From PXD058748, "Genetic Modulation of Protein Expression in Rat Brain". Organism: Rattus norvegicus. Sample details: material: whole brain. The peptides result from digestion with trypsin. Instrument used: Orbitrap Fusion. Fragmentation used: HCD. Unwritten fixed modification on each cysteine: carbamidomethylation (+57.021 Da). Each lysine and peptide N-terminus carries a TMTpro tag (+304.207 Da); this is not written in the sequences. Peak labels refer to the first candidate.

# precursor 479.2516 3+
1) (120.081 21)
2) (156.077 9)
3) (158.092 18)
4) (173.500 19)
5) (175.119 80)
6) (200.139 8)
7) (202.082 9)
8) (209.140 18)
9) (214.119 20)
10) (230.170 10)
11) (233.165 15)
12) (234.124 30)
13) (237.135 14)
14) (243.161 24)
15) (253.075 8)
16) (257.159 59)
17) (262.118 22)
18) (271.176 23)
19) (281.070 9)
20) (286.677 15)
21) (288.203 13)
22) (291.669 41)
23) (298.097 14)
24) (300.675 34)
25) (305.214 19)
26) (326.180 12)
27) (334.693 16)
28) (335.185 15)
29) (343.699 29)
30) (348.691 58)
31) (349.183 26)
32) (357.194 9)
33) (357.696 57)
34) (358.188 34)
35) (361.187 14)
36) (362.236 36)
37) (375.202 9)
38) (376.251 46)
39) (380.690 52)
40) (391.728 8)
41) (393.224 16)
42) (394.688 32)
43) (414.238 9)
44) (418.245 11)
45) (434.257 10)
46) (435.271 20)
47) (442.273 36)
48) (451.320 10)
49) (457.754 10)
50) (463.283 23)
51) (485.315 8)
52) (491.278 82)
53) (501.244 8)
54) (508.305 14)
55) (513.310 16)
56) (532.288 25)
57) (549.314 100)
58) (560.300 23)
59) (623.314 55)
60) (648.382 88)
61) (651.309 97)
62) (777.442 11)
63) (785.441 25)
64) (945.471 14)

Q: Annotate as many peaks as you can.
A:
ion	m/z
y1	175.119
y2	288.203
y3	435.271
y4	549.314
y5	648.382
y6	785.441
y6(2+)	393.224
y7	945.471
b1	362.236
b2	491.278
b3	651.309
b4(2+)	394.688
b6(2+)	501.244
y1-NH3	158.092
y2-NH3	271.176
y3-NH3	418.245
y4-NH3	532.288
a2	463.283
a3	623.314
int(HV-CO)	209.140
int(VN)	214.119
int(NF-CO)	234.124
int(HV)	237.135
int(NF)	262.118
int(CH)	298.097
int(VNF)	361.187
int(NFI)	375.202
immonium F	120.081
tag ion	305.214

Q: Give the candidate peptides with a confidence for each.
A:
  GECHVNFIR, 0.99

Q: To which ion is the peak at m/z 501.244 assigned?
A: The peak at m/z 501.244 belongs to b6(2+), i.e. the first 6 residues (GECHVN), charge 2+.

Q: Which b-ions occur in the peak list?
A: b1, b2, b3, b4 and b6.

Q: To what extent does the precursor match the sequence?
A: The theoretical value, m/z 479.2527, yields a relative error of -2.3 ppm.

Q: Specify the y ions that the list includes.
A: y1, y2, y3, y4, y5, y6 and y7.